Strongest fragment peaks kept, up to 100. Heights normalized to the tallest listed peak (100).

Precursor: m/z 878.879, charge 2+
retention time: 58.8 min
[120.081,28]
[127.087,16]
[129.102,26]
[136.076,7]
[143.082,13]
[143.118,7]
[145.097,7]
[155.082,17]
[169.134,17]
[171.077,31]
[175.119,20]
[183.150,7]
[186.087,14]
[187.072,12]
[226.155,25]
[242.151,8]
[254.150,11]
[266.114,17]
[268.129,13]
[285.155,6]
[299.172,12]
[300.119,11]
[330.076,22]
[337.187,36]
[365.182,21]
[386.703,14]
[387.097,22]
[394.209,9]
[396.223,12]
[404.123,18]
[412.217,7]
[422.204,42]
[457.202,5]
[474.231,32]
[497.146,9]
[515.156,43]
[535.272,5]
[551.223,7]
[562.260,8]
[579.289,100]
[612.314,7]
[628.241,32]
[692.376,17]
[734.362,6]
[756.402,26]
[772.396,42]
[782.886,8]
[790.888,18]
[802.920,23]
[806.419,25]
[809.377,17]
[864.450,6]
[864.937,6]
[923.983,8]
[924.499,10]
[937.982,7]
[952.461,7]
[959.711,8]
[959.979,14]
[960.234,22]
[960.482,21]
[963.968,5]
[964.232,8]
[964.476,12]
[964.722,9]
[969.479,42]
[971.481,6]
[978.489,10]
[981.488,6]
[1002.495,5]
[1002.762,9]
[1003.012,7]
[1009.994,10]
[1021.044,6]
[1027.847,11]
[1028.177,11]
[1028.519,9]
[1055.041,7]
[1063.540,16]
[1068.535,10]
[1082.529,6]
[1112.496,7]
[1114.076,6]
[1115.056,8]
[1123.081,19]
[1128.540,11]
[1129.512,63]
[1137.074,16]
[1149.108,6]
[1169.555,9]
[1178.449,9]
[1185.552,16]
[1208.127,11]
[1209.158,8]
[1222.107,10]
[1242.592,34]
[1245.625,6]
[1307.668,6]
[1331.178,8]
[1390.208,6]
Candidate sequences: {"C(pyrocam)GEGQLC(cam)YNLPGSYR": "70%"}
Precursor neutral mass: 1755.743 Da
What each peak is:
* 136.076 = imm(Y)
* 175.119 = y1+
* 299.172 = int(GQL)
* 330.076 = b3+
* 387.097 = b4+
* 497.146 = b5-H2O+
* 515.156 = b5+
* 562.260 = y5-NH3+
* 579.289 = y5+
* 628.241 = b6+
* 692.376 = y6+
* 806.419 = y7+
* 952.461 = y8-NH3+
* 969.479 = y8+
* 1129.512 = y9+
* 1242.592 = y10+

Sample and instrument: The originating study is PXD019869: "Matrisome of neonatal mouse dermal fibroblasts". The origin of the sample is Mus musculus. The enzyme used for digestion was trypsin. The instrument was LTQ Orbitrap Velos.